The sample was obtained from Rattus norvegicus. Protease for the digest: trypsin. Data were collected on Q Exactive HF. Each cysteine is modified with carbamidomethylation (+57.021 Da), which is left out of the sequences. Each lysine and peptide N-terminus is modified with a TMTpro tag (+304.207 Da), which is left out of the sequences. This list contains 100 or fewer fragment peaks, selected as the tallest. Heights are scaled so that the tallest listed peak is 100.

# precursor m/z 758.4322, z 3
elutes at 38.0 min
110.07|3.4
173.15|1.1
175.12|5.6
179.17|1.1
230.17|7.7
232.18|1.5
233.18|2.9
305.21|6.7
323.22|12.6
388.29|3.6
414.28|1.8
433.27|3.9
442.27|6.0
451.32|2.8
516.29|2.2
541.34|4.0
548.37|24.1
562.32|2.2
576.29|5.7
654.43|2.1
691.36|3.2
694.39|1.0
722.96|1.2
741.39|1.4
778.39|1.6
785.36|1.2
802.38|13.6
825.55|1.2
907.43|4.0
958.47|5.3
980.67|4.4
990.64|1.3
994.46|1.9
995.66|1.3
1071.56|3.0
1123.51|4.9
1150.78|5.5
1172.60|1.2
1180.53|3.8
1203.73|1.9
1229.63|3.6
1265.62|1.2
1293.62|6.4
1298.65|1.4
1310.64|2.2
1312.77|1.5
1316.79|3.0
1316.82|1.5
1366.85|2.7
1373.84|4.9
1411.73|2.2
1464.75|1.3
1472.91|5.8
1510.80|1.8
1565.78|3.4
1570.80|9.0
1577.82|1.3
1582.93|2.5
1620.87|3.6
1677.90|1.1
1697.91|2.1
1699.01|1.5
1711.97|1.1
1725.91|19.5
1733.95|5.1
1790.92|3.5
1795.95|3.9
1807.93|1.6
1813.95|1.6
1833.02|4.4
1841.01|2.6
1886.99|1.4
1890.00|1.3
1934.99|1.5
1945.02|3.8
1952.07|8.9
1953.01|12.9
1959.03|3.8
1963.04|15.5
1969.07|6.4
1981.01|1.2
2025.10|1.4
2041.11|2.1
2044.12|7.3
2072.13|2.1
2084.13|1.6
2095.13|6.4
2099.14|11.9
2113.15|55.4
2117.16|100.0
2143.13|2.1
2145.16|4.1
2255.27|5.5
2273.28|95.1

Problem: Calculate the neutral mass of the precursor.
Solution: 2272.275 Da, found by subtracting 1.00728 from the m/z and multiplying the difference by 3.

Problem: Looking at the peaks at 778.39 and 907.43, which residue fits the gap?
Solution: Between the peaks lies a gap of 129.04, matching glutamate (E), for which the residue mass is 129.04.

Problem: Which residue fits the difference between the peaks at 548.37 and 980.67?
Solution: They sit 432.30 apart, and that matches lysine (K) with a TMTpro tag (residue mass 432.30).

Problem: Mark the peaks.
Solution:
451.32: y1
548.37: y2
980.67: y3
1150.78: y5
1366.85: y7
1582.93: y9
1711.97: y10
1841.01: y11
433.27: b1
562.32: b2
691.36: b3
778.39: b4
907.43: b5
994.46: b6
1123.51: b7
1180.53: b8
1293.62: b9
1725.91: b10
1265.62: a9
1697.91: a10
2273.28: precursor
305.21: whole tag

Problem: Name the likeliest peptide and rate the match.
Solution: QEESESEGLKPK [very strong]

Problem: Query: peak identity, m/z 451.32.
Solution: m/z 451.32 is identified as y1, representing the last residue (K), charge 1+.